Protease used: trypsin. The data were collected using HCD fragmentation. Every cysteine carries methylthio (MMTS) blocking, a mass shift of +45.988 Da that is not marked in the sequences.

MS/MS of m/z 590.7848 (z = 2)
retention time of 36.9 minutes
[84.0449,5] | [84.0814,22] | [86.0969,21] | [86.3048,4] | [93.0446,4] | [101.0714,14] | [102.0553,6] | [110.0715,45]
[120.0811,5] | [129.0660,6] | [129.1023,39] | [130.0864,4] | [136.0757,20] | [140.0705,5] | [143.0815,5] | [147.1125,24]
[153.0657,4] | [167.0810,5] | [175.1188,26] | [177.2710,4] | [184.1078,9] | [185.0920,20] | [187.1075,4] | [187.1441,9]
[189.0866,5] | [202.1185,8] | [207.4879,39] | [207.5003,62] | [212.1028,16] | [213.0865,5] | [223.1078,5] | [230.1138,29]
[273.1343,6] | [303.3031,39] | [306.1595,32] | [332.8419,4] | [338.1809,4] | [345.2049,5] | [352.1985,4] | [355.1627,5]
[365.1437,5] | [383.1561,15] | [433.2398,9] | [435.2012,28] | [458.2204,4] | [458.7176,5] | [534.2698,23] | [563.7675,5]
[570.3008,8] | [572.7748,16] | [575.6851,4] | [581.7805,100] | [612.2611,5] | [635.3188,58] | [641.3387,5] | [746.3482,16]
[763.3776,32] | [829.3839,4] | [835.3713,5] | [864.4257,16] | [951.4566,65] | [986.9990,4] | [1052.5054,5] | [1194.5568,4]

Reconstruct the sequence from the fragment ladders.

Charge 2+ and m/z 590.7848 put the neutral mass of the precursor at 1179.555 Da.

y ladder from the C-terminus, baseline water + proton = 19.018:
y1 175.1188: +156.1010 = R
y2 306.1595: +131.0407 = M
y3 435.2012: +129.0417 = E
y4 534.2698: +99.0686 = V
y5 635.3188: +101.0490 = T
y6 763.3776: +128.0588 = Q
y7 864.4257: +101.0481 = T
y8 951.4566: +87.0309 = S
y9 1052.5054: +101.0488 = T
Delta mass, final y ion to intact peptide (MH+): 128.06 = Q

QTSTQTVEMR matches; calculated mass 1179.555 Da.

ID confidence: 0.99
Fragment ions: immonium E-H2O at 84.04; a1 at 101.07; immonium E at 102.06; y1 at 175.12; TS internal at 189.09; a2 at 202.12; b2-H2O at 212.10; b2-NH3 at 213.09; b2 at 230.11; y2 at 306.16; y3 at 435.20; y4 at 534.27; precursor-H2O^2+ at 581.78; y5 at 635.32; y6-NH3 at 746.35; y6 at 763.38; y7 at 864.43; y8 at 951.46; y9 at 1052.51